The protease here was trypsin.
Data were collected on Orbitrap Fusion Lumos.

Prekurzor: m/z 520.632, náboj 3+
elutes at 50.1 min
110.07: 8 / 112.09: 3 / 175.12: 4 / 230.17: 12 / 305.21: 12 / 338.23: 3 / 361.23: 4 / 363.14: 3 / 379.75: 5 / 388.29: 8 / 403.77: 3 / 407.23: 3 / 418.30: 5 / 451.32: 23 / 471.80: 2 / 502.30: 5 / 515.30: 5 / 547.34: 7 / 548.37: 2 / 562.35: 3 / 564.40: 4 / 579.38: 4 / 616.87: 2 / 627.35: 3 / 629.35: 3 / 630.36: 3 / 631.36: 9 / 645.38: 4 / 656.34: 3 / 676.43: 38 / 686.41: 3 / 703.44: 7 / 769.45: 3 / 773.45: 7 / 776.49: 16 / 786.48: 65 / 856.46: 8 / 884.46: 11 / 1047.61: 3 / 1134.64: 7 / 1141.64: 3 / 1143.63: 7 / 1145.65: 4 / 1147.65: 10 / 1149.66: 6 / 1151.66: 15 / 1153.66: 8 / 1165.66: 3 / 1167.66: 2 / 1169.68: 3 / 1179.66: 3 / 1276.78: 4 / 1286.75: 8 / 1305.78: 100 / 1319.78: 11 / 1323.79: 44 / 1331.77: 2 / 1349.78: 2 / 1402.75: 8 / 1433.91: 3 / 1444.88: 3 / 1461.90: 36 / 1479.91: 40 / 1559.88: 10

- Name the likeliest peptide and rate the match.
  #1 [TMTpro]-LERT[Phospho]PQK[TMTpro], probability 99%

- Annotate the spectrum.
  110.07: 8 [?] / 112.09: 3 [immonium R-17] / 175.12: 4 [?] / 230.17: 12 [?] / 305.21: 12 [whole tag] / 338.23: 3 [?] / 361.23: 4 [?] / 363.14: 3 [?] / 379.75: 5 [?] / 388.29: 8 [?] / 403.77: 3 [?] / 407.23: 3 [?] / 418.30: 5 [b1] / 451.32: 23 [y1] / 471.80: 2 [?] / 502.30: 5 [?] / 515.30: 5 [?] / 547.34: 7 [b2] / 548.37: 2 [?] / 562.35: 3 [y2-17] / 564.40: 4 [?] / 579.38: 4 [y2] / 616.87: 2 [?] / 627.35: 3 [?] / 629.35: 3 [?] / 630.36: 3 [?] / 631.36: 9 [?] / 645.38: 4 [?] / 656.34: 3 [?] / 676.43: 38 [y3] / 686.41: 3 [b3-17] / 703.44: 7 [b3] / 769.45: 3 [?] / 773.45: 7 [?] / 776.49: 16 [?] / 786.48: 65 [b4-98] / 856.46: 8 [a4] / 884.46: 11 [b4] / 1047.61: 3 [?] / 1134.64: 7 [?] / 1141.64: 3 [?] / 1143.63: 7 [?] / 1145.65: 4 [?] / 1147.65: 10 [?] / 1149.66: 6 [?] / 1151.66: 15 [?] / 1153.66: 8 [?] / 1165.66: 3 [?] / 1167.66: 2 [?] / 1169.68: 3 [?] / 1179.66: 3 [?] / 1276.78: 4 [?] / 1286.75: 8 [?] / 1305.78: 100 [?] / 1319.78: 11 [?] / 1323.79: 44 [?] / 1331.77: 2 [?] / 1349.78: 2 [?] / 1402.75: 8 [?] / 1433.91: 3 [?] / 1444.88: 3 [?] / 1461.90: 36 [?] / 1479.91: 40 [?] / 1559.88: 10 [precursor]

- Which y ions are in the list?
  y1, y2 and y3.

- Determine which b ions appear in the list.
  b1, b2, b3 and b4.